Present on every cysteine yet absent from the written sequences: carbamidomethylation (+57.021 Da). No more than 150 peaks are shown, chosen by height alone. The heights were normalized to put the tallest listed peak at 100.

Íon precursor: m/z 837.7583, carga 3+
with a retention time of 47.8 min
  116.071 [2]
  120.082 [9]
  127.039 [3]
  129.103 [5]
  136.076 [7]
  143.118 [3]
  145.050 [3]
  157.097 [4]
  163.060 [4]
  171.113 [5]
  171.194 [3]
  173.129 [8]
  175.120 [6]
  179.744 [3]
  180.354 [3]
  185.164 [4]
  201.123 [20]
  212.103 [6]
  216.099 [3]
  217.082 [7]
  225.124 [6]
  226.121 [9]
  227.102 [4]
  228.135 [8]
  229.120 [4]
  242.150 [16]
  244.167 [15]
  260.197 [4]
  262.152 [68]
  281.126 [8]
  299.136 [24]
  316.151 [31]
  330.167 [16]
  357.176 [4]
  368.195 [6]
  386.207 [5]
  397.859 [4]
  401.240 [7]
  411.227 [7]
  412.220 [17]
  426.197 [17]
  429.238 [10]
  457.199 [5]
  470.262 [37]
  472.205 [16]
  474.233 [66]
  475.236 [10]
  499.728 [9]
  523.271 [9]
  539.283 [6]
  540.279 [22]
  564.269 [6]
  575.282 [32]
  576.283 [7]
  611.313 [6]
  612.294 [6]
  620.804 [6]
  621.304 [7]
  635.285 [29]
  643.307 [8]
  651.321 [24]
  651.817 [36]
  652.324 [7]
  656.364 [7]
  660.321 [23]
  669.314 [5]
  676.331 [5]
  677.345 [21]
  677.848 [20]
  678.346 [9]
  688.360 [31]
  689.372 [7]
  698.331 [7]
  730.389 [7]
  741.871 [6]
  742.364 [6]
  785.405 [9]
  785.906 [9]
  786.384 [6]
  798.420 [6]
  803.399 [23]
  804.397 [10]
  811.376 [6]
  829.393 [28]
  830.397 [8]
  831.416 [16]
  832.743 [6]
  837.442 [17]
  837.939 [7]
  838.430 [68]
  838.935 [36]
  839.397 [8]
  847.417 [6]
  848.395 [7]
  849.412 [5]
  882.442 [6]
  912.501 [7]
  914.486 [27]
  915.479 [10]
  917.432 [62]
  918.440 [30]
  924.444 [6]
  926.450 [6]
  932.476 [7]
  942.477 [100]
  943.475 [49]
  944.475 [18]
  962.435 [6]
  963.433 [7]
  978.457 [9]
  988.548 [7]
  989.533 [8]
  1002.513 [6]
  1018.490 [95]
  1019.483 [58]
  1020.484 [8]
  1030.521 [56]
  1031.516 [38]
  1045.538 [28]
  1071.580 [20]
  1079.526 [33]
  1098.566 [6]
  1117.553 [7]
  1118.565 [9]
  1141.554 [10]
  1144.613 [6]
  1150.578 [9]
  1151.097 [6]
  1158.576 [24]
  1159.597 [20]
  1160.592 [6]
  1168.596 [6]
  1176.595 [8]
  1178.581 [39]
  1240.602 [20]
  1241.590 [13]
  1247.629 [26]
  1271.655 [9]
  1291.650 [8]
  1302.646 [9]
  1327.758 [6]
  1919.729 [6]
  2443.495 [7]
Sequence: LPREN[Deamidated]MSLPSNLQLNDLTPDSR, probability 0.99
Formula: C105H175N31O38S | Calculated monoisotopic mass: 2510.2435 Da | Explained intensity: 42% | Order not shown by the fragments: L1-N5, P9-N11, P19-D20
Peak identities:
175.120 y1
262.152 y2
474.233 y4
575.282 y5
688.360 y6
803.399 y7
917.432 y8
1030.521 y9
1158.576 y10
1271.655 y11
785.405 y14++
611.313 b5
742.364 b6
829.393 b7
942.477 b8
1240.602 b11
620.804 b11++
677.345 b12++
457.199 y4-NH3
1141.554 y10-NH3
811.376 b7-H2O
924.444 b8-H2O
612.294 b11-NH3++
281.126 int. PSN-H2O
299.136 int. PSN
330.167 int. DLT
412.220 int. LPSN
540.279 int. PSNLQ
475.236 y4 13C
576.283 y5 13C
621.304 b11++ 13C
677.848 b12++ 13C
678.346 b12++ 13C2
785.906 y14++ 13C
804.397 y7 13C
830.397 b7 13C
918.440 y8 13C
943.475 b8 13C
944.475 b8 13C2
1031.516 y9 13C

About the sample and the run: Species: Homo sapiens. The proteins were cleaved with trypsin. Tandem mass spectra were obtained by HCD.